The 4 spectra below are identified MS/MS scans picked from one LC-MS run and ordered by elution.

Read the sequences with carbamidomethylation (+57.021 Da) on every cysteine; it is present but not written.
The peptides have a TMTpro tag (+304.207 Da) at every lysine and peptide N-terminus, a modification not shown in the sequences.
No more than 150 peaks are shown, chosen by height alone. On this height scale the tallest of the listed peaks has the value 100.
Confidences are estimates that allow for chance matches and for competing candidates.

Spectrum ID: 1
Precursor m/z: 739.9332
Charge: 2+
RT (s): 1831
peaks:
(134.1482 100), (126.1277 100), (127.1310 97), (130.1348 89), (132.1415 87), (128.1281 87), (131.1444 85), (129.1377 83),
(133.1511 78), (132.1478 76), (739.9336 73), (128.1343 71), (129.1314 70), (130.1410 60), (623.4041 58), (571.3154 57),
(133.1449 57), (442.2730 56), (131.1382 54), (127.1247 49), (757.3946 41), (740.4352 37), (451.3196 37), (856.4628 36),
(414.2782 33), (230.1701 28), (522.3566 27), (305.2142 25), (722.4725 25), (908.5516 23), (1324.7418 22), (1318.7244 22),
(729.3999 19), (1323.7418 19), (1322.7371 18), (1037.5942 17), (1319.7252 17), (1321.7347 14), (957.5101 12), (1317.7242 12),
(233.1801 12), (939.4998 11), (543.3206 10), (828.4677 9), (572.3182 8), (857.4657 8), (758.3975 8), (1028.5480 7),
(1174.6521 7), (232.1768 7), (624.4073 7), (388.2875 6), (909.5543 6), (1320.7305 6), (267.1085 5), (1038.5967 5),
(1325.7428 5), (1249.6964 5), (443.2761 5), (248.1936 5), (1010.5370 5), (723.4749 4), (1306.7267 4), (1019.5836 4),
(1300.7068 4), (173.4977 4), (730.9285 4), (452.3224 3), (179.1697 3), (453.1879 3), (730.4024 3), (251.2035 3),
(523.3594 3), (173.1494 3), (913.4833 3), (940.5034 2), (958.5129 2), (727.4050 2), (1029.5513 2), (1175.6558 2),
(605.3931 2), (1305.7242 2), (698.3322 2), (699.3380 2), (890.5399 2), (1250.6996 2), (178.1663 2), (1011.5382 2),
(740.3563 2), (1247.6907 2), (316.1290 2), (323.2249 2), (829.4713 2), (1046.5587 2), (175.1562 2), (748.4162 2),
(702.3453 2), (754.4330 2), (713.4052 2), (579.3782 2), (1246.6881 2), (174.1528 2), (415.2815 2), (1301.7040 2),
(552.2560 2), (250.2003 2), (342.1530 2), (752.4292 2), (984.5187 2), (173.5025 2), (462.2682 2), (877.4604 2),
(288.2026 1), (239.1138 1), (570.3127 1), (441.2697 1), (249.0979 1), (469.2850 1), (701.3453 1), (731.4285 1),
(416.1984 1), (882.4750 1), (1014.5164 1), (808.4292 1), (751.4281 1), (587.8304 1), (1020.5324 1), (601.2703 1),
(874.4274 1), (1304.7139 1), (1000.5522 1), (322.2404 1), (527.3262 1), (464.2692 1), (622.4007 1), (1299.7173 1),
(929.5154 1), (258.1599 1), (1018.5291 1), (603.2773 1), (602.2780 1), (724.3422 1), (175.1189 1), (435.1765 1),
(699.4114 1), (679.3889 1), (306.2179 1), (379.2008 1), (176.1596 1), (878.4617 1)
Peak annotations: 451.3196 (y1) | 522.3566 (y2) | 623.4041 (y3) | 722.4725 (y4) | 908.5516 (y5) | 1037.5942 (y6) | 442.2730 (b1) | 571.3154 (b2) | 757.3946 (b3) | 856.4628 (b4) | 957.5101 (b5) | 1028.5480 (b6) | 605.3931 (y3-H2O) | 890.5399 (y5-H2O) | 1019.5836 (y6-H2O) | 939.4998 (b5-H2O) | 1010.5370 (b6-H2O) | 414.2782 (a1) | 543.3206 (a2) | 729.3999 (a3) | 828.4677 (a4) | 929.5154 (a5) | 1000.5522 (a6) | 730.9285 (precursor-H2O 2+) | 739.9336 (precursor 2+) | 316.1290 (EW internal) | 305.2142 (tag ion) | 126.1277 (reporter) | 127.1247 (reporter) | 127.1310 (reporter) | 128.1281 (reporter) | 128.1343 (reporter) | 129.1314 (reporter) | 129.1377 (reporter) | 130.1348 (reporter) | 130.1410 (reporter) | 131.1382 (reporter) | 131.1444 (reporter) | 132.1415 (reporter) | 132.1478 (reporter) | 133.1449 (reporter) | 133.1511 (reporter) | 134.1482 (reporter) | 306.2179 (tag ion isotope) | 415.2815 (a1 isotope) | 443.2761 (b1 isotope) | 452.3224 (y1 isotope) | 523.3594 (y2 isotope) | 572.3182 (b2 isotope) | 624.4073 (y3 isotope) | 723.4749 (y4 isotope) | 730.4024 (a3 isotope) | 731.4285 (precursor-H2O 2+ isotope) | 740.4352 (precursor 2+ isotope) | 758.3975 (b3 isotope) | 829.4713 (a4 isotope) | 857.4657 (b4 isotope) | 909.5543 (y5 isotope) | 940.5034 (b5-H2O isotope) | 958.5129 (b5 isotope) | 1011.5382 (b6-H2O isotope) | 1029.5513 (b6 isotope) | 1038.5967 (y6 isotope)
Match: HEWVTAK, 99%
Calculated mass: 1477.8538 Da; Matched intensity: 86%; Neutral mass: 1477.852 Da

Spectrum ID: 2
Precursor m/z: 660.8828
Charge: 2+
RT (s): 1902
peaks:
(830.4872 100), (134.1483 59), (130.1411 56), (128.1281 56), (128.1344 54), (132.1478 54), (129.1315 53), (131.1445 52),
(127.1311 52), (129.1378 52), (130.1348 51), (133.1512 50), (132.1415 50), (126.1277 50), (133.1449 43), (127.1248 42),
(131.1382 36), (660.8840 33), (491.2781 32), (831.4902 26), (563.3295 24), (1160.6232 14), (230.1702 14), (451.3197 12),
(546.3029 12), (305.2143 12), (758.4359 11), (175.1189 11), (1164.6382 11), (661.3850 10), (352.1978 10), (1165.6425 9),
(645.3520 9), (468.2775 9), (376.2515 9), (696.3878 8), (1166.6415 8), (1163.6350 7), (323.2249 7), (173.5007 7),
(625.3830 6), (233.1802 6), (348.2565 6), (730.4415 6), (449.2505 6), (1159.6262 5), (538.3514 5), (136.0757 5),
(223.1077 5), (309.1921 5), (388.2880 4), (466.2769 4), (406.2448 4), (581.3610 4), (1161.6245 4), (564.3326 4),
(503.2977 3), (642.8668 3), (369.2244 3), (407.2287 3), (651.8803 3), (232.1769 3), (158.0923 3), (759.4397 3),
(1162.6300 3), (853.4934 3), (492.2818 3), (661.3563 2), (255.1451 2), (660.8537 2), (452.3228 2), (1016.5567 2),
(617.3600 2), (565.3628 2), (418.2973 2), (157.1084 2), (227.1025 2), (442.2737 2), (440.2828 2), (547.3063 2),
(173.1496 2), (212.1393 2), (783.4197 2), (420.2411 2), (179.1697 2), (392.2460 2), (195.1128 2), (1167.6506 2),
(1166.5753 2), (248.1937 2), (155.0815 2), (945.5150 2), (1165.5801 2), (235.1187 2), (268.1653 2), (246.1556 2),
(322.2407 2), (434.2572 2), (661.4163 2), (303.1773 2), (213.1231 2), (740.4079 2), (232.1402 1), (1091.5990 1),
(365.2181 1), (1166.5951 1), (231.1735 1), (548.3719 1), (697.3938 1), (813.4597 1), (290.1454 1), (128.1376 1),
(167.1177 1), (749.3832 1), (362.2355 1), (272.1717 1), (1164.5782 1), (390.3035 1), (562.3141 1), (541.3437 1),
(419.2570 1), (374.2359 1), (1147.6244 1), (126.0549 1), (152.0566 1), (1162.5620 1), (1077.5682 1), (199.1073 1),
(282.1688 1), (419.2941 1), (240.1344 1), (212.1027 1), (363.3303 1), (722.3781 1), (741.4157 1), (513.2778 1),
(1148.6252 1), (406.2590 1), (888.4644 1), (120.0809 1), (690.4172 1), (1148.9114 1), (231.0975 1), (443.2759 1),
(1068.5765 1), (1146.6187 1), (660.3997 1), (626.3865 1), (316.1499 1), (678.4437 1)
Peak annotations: 175.1189 (y1) | 272.1717 (y2) | 369.2244 (y3) | 466.2769 (y4) | 563.3295 (y5) | 282.1688 (y5 2+) | 830.4872 (y8) | 945.5150 (y9) | 376.2515 (b1) | 491.2781 (b2) | 645.3520 (b4) | 758.4359 (b5) | 157.1084 (y1-H2O) | 158.0923 (y1-NH3) | 255.1451 (y2-NH3) | 352.1978 (y3-NH3) | 449.2505 (y4-NH3) | 546.3029 (y5-NH3) | 813.4597 (y8-NH3) | 348.2565 (a1) | 617.3600 (a4) | 730.4415 (a5) | 651.8803 (precursor-H2O 2+) | 660.8840 (precursor 2+) | 155.0815 (PG internal) | 167.1177 (PP-CO internal) | 195.1128 (PP internal) | 268.1653 (PGI internal) | 365.2181 (PGIP internal) | 305.2143 (tag ion) | 126.1277 (reporter) | 127.1248 (reporter) | 127.1311 (reporter) | 128.1281 (reporter) | 128.1344 (reporter) | 128.1376 (reporter) | 129.1315 (reporter) | 129.1378 (reporter) | 130.1348 (reporter) | 130.1411 (reporter) | 131.1382 (reporter) | 131.1445 (reporter) | 132.1415 (reporter) | 132.1478 (reporter) | 133.1449 (reporter) | 133.1512 (reporter) | 134.1483 (reporter) | 492.2818 (b2 isotope) | 547.3063 (y5-NH3 isotope) | 564.3326 (y5 isotope) | 661.3850 (precursor 2+ isotope) | 759.4397 (b5 isotope) | 831.4902 (y8 isotope)
Match: ADPGIPPPPR, 99%
Calculated mass: 1319.7522 Da; Matched intensity: 81%; Neutral mass: 1319.751 Da

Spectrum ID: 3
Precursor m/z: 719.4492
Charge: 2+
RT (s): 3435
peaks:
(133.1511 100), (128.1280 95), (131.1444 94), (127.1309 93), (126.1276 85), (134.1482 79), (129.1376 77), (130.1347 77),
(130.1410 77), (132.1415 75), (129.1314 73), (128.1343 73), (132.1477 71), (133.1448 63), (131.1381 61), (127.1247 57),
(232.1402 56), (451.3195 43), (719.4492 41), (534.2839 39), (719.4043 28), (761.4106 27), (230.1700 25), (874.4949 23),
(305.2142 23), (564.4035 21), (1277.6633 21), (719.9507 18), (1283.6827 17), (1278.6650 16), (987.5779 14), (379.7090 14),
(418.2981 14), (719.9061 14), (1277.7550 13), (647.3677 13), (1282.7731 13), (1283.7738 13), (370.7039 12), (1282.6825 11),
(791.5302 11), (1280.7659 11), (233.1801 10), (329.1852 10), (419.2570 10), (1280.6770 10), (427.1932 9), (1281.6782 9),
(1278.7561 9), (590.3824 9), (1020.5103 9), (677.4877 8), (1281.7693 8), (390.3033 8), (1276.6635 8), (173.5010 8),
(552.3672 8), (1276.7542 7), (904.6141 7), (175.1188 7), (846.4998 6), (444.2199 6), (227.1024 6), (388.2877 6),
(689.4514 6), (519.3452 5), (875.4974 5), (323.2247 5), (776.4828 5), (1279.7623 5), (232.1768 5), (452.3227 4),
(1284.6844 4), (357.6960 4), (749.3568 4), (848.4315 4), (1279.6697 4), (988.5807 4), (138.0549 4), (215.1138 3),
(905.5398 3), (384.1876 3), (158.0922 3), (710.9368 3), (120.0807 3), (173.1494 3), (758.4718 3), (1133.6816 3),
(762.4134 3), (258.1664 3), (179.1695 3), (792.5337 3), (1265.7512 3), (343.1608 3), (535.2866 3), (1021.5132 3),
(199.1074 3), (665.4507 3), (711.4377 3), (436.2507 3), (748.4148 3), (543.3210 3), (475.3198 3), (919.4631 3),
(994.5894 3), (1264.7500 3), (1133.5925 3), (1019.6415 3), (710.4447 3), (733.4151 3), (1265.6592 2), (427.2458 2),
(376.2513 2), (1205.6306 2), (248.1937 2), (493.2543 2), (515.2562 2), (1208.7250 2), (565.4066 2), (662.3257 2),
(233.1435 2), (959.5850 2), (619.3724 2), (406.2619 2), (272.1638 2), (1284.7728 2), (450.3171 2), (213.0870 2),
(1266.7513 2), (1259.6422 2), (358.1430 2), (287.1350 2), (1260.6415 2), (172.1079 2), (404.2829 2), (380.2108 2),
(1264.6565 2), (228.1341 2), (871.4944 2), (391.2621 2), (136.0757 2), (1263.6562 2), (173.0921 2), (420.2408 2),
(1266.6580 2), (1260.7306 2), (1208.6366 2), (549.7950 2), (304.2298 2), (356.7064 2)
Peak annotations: 451.3195 (y1) | 564.4035 (y2) | 677.4877 (y3) | 791.5302 (y4) | 904.6141 (y5) | 1019.6415 (y6) | 419.2570 (b1) | 534.2839 (b2) | 647.3677 (b3) | 761.4106 (b4) | 874.4949 (b5) | 987.5779 (b6) | 391.2621 (a1) | 619.3724 (a3) | 733.4151 (a4) | 846.4998 (a5) | 959.5850 (a6) | 710.4447 (precursor-H2O 2+) | 710.9368 (precursor-NH3 2+) | 719.4492 (precursor 2+) | 343.1608 (DIN internal) | 305.2142 (tag ion) | 126.1276 (reporter) | 127.1247 (reporter) | 127.1309 (reporter) | 128.1280 (reporter) | 128.1343 (reporter) | 129.1314 (reporter) | 129.1376 (reporter) | 130.1347 (reporter) | 130.1410 (reporter) | 131.1381 (reporter) | 131.1444 (reporter) | 132.1415 (reporter) | 132.1477 (reporter) | 133.1448 (reporter) | 133.1511 (reporter) | 134.1482 (reporter) | 452.3227 (y1 isotope) | 535.2866 (b2 isotope) | 565.4066 (y2 isotope) | 711.4377 (precursor-NH3 2+ isotope) | 719.9507 (precursor 2+ isotope) | 762.4134 (b4 isotope) | 792.5337 (y4 isotope) | 875.4974 (b5 isotope) | 988.5807 (b6 isotope)
Match: NDINLLK, 98%
Calculated mass: 1436.8848 Da; Matched intensity: 72%; Neutral mass: 1436.884 Da

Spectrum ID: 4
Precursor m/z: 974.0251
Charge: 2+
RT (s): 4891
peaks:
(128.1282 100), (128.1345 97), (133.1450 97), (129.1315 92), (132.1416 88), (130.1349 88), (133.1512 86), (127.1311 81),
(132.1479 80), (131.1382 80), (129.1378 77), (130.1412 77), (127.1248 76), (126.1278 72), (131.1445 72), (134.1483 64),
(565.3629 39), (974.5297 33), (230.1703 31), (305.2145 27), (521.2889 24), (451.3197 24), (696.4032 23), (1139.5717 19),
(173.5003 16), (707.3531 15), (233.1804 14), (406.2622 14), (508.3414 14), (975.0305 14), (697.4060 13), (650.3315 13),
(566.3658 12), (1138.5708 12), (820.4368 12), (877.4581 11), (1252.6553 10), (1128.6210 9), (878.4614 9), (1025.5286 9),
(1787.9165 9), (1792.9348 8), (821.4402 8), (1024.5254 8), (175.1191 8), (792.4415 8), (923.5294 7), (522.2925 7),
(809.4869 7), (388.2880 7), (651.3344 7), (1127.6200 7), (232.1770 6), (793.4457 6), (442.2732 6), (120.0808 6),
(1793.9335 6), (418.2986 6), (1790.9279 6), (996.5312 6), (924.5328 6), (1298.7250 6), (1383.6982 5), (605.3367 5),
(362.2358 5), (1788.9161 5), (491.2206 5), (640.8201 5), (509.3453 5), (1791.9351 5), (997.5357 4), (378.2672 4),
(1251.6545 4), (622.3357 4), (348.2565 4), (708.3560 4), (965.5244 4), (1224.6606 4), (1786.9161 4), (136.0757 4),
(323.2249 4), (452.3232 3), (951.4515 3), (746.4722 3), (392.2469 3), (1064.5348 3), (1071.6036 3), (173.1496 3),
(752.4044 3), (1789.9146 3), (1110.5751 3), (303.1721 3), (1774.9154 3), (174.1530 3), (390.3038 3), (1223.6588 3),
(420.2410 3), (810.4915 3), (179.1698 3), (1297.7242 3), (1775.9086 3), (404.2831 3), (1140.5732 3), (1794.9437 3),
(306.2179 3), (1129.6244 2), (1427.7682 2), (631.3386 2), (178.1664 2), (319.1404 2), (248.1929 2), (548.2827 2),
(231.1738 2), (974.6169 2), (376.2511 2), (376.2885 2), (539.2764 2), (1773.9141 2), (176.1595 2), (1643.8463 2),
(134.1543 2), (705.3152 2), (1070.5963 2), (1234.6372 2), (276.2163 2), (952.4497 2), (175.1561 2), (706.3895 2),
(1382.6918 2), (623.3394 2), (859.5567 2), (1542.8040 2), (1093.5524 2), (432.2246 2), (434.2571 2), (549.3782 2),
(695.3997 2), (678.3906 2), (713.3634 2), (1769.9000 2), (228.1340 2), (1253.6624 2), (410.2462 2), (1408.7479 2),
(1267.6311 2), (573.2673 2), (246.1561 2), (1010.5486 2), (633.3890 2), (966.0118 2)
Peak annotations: 451.3197 (y1) | 508.3414 (y2) | 565.3629 (y3) | 696.4032 (y4) | 809.4869 (y5) | 923.5294 (y6) | 1070.5963 (y7) | 1127.6200 (y8) | 1297.7242 (y10) | 406.2622 (b1) | 521.2889 (b2) | 650.3315 (b3) | 707.3531 (b4) | 820.4368 (b5) | 877.4581 (b6) | 1024.5254 (b7) | 1138.5708 (b8) | 1251.6545 (b9) | 1382.6918 (b10) | 678.3906 (y4-H2O) | 1408.7479 (y11-H2O) | 1234.6372 (b9-NH3) | 378.2672 (a1) | 622.3357 (a3) | 792.4415 (a5) | 996.5312 (a7) | 1110.5751 (a8) | 1223.6588 (a9) | 965.5244 (precursor-NH3 2+) | 228.1340 (NI internal) | 319.1404 (GFN internal) | 432.2246 (LGFN internal) | 120.0808 (immonium F) | 305.2145 (tag ion) | 126.1278 (reporter) | 127.1248 (reporter) | 127.1311 (reporter) | 128.1282 (reporter) | 128.1345 (reporter) | 129.1315 (reporter) | 129.1378 (reporter) | 130.1349 (reporter) | 130.1412 (reporter) | 131.1382 (reporter) | 131.1445 (reporter) | 132.1416 (reporter) | 132.1479 (reporter) | 133.1450 (reporter) | 133.1512 (reporter) | 134.1483 (reporter) | 134.1543 (reporter) | 306.2179 (tag ion isotope) | 452.3232 (y1 isotope) | 509.3453 (y2 isotope) | 522.2925 (b2 isotope) | 566.3658 (y3 isotope) | 623.3394 (a3 isotope) | 651.3344 (b3 isotope) | 697.4060 (y4 isotope) | 708.3560 (b4 isotope) | 793.4457 (a5 isotope) | 810.4915 (y5 isotope) | 821.4402 (b5 isotope) | 878.4614 (b6 isotope) | 924.5328 (y6 isotope) | 997.5357 (a7 isotope) | 1025.5286 (b7 isotope) | 1128.6210 (y8 isotope) | 1129.6244 (y8 2nd isotope) | 1224.6606 (a9 isotope)
Match: TDEGLGFNIMGGK, 99%
Calculated mass: 1946.0428 Da; Matched intensity: 82%; Neutral mass: 1946.036 Da

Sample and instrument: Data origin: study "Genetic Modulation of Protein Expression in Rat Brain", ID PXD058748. The material is from Rattus norvegicus. Experimental condition: material: whole brain. Proteolysis: trypsin. MS instrument: Orbitrap Fusion | fragmentation: HCD.